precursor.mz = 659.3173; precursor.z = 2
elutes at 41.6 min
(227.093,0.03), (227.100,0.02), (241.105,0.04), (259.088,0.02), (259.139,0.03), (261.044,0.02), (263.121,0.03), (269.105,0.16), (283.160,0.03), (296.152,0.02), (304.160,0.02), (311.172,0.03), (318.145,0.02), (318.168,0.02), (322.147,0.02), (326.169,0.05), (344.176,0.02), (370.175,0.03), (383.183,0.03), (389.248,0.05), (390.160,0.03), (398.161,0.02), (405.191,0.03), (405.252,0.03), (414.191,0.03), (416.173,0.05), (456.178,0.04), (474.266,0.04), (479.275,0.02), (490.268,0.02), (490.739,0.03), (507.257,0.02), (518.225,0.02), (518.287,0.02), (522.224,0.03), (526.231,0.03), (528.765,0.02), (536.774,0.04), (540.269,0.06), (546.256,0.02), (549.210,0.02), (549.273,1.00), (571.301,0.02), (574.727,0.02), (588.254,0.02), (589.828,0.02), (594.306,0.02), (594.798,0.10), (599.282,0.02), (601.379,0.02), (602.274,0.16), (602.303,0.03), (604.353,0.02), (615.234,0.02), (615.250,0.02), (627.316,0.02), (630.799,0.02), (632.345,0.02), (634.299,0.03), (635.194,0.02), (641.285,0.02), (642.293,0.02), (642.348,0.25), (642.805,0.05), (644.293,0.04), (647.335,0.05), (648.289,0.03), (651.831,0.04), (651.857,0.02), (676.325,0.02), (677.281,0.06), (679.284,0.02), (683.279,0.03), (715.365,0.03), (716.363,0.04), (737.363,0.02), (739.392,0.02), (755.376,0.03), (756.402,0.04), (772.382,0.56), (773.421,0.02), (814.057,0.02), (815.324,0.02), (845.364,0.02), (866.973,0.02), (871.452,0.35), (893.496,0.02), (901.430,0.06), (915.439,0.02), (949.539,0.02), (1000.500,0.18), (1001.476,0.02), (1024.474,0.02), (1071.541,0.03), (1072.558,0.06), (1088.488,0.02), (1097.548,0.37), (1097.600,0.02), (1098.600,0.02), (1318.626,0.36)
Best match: GYPEVGLYYEK
Confidence: firm, 99%
Modified residues: none
Theoretical neutral mass: 1316.6289 Da
Precursor mass error: -6.7 ppm
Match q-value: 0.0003
Observed mass: 1316.620 Da
Fragment assignments: y4 = 602.274, y5 = 715.365, y6 = 772.382, y7 = 871.452, y8 = 1000.500, y9 = 1097.548, y9^2+ = 549.273, y10^2+ = 630.799, b3 = 318.145, b5 = 546.256, b7 = 716.363, y6-NH3 = 755.376, y9-H2O^2+ = 540.269, b9-H2O = 1024.474, int PE = 227.100, int PEV = 326.169, int YYE = 456.178

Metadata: Proteins were digested with trypsin.